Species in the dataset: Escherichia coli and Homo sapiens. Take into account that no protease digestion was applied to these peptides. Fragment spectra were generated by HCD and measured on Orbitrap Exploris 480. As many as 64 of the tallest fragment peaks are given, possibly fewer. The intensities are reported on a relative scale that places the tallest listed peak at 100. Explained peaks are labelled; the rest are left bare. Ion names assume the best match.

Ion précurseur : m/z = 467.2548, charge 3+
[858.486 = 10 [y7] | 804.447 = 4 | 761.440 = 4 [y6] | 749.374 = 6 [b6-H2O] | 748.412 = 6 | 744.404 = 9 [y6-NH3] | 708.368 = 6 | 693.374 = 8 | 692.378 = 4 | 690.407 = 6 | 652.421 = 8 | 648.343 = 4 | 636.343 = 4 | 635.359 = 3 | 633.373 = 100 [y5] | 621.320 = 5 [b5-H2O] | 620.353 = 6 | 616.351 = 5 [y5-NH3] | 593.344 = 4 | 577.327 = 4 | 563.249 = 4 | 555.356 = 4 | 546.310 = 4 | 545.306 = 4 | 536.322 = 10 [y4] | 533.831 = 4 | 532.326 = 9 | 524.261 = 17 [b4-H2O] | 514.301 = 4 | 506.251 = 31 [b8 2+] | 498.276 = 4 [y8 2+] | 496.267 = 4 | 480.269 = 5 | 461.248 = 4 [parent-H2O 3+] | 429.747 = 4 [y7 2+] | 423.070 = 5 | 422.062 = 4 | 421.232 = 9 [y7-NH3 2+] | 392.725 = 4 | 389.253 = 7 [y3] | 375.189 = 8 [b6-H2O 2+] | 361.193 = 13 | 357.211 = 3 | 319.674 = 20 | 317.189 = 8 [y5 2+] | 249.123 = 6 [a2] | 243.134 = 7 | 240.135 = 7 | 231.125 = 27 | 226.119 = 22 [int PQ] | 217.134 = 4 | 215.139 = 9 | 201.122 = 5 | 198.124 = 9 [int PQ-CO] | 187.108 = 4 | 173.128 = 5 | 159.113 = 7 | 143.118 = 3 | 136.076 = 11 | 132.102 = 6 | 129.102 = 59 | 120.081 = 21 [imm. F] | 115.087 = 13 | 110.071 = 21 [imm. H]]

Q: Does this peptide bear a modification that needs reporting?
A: No, none to report.

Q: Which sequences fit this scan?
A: EFKHPQPFLRT - 99%

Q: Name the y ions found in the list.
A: y3, y4, y5, y6, y7 and y8.

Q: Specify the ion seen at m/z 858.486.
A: The ion observed at m/z 858.486 is y7. It represents the last 7 residues (PQPFLRT), charge 1+.

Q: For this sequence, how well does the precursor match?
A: theoretical_mz=467.2542; error=+1.2 ppm.